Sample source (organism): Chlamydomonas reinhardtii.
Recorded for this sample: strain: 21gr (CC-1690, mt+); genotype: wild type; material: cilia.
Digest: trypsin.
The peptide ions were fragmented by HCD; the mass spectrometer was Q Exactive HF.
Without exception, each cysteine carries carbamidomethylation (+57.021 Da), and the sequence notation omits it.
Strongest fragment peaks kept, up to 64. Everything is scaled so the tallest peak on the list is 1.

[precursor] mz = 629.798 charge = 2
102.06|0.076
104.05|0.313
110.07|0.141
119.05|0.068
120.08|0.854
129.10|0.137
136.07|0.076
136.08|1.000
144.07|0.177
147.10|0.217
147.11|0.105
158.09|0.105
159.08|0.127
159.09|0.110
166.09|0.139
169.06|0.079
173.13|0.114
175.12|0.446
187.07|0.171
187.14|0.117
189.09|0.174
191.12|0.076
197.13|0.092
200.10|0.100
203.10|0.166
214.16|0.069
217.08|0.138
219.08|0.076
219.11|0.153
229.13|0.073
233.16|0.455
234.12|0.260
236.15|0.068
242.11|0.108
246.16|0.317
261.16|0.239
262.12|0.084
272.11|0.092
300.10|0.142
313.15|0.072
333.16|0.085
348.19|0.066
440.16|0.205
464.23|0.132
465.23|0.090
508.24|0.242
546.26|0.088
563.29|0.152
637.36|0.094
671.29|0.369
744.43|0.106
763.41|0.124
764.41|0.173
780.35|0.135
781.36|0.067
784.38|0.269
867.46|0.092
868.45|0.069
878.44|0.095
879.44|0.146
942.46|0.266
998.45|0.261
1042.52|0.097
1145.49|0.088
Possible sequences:
1. IFSMSFGQDAR [secure]
Modifications: none
Calculated mass: 1257.5812 Da
Intensity explained: 31%
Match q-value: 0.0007
Protein: Subtilase-like serine protease (VLE, A9ZNH0)
Protein positions: 355-365
Precursor neutral mass: 1257.581 Da
Residues whose order the peaks leave open: S5-F6, G7-D9
Peak labels:
mz,ion
104.05,imm(M)
120.08,imm(F)
158.09,y1-17
175.12,y1
229.13,y2-17
233.16,a2
246.16,y2
261.16,b2
348.19,b3
546.26,y5
780.35,y7
998.45,y9
1145.49,y10